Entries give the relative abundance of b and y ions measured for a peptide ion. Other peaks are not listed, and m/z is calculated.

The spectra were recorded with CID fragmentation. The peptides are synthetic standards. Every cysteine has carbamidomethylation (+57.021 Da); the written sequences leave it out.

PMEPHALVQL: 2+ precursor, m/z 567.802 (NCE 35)
229.101 90 b2
260.160 100 y2
332.150 10 b6(2+)
340.708 30 y6(2+)
358.143 150 b3
359.229 100 y3
388.692 50 b7(2+)
438.226 100 b8(2+)
453.756 40 y8(2+)
455.196 30 b4
472.313 70 y4
502.255 999 b9(2+)
519.276 10 y9(2+)
543.350 60 y5
592.255 80 b5
663.292 170 b6
680.409 10 y6
776.376 220 b7
777.462 170 y7
875.444 360 b8
906.504 90 y8
1003.503 60 b9
1037.545 10 y9

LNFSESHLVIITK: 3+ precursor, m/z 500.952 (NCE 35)
228.134 120 b2
375.203 30 b3
412.274 10 y7(2+)
455.790 90 y8(2+)
474.329 30 y4
520.311 70 y9(2+)
563.827 130 y10(2+)
573.397 20 y5
637.361 999 y11(2+)
678.309 10 b6
686.481 90 y6
694.383 260 y12(2+)

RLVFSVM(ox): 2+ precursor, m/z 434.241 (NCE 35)
166.053 407 y1
265.122 86 y2
270.192 12 b2
352.154 111 y3
369.261 123 b3
499.222 111 y4
516.329 136 b4
603.361 111 b5
702.430 999 b6

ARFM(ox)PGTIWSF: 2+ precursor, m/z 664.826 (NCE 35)
228.146 20 b2
253.118 180 y2
439.198 320 y3
445.731 40 b8(2+)
522.249 609 b4
538.771 330 b9(2+)
552.282 90 y4
582.287 999 b10(2+)
653.329 20 y5
676.324 30 b6
777.371 190 b7
807.404 500 y7
890.455 779 b8
1076.535 400 b9
1101.507 30 y9
1163.567 40 b10

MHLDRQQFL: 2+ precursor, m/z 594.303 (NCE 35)
269.107 300 b2
279.170 60 y2
382.191 120 b3
391.192 20 b6(2+)
407.229 20 y3
455.222 350 b7(2+)
497.218 60 b4
528.756 999 b8(2+)
653.319 30 b5
691.389 60 y5
781.377 60 b6
806.416 190 y6
909.436 130 b7
919.500 460 y7
1056.558 20 y8

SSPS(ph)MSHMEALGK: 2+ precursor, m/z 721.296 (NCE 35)
272.124 20 b3
317.218 40 y3
388.255 60 y4
397.631 20 b7(2+)
436.718 20 y8(2+)
439.122 10 b4
463.151 10 b8(2+)
502.239 10 y9(2+)
517.298 60 y5
527.672 30 b9(2+)
563.191 40 b10(2+)
570.163 60 b5
585.738 100 y10(2+)
619.733 20 b11(2+)
634.264 20 y11(2+)
648.339 150 y6
657.195 999 b6
677.780 50 y12(2+)
785.397 40 y7
794.254 30 b7
872.429 150 y8
925.294 10 b8
1003.470 70 y9
1054.337 40 b9
1125.374 30 b10
1238.458 40 b11
1295.480 30 b12

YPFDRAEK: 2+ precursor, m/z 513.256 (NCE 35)
261.123 70 b2
347.193 20 y3
375.682 10 b6(2+)
383.198 130 y6(2+)
408.192 20 b3
431.725 999 y7(2+)
440.203 100 b7(2+)
503.294 190 y4
523.219 90 b4
618.321 80 y5
679.320 20 b5
750.357 30 b6
765.389 330 y6
862.442 100 y7
879.400 170 b7

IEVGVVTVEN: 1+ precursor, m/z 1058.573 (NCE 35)
399.224 13 b4
462.219 27 y4
498.292 149 b5
561.288 135 y5
597.361 446 b6
698.408 446 b7
717.378 54 y7
797.477 999 b8
816.446 175 y8
926.519 742 b9

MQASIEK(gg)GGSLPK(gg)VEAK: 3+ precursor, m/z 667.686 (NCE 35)
218.150 30 y2
260.106 160 b2
331.143 100 b3
347.193 20 y3
393.229 170 y6(2+)
418.175 40 b4
446.261 30 y4
449.771 80 y7(2+)
493.287 20 y8(2+)
508.745 10 b9(2+)
521.798 30 y9(2+)
531.260 60 b5
550.309 20 y10(2+)
552.261 40 b10(2+)
608.803 90 b11(2+)
657.330 40 b12(2+)
660.302 30 b6
671.378 10 y11(2+)
688.399 30 y5
735.899 140 y12(2+)
778.398 20 b13(2+)
785.452 609 y6
792.441 110 y13(2+)
827.933 50 b14(2+)
835.957 500 y14(2+)
871.476 999 y15(2+)
892.454 100 b15(2+)
898.536 40 y7
902.440 30 b7
927.973 80 b16(2+)
935.505 120 y16(2+)
959.461 20 b8
985.568 20 y8
1016.483 10 b9
1042.589 30 y9
1099.611 60 y10
1103.515 20 b10
1216.599 40 b11

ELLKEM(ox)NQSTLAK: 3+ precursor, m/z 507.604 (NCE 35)
218.150 29 y2
243.134 29 b2
381.211 86 y7(2+)
432.282 86 y4
437.721 57 b7(2+)
454.729 57 y8(2+)
484.313 114 b4
501.750 86 b8(2+)
519.314 999 y5
583.298 771 y10(2+)
595.790 29 b10(2+)
639.840 285 y11(2+)
647.372 86 y6
761.415 86 y7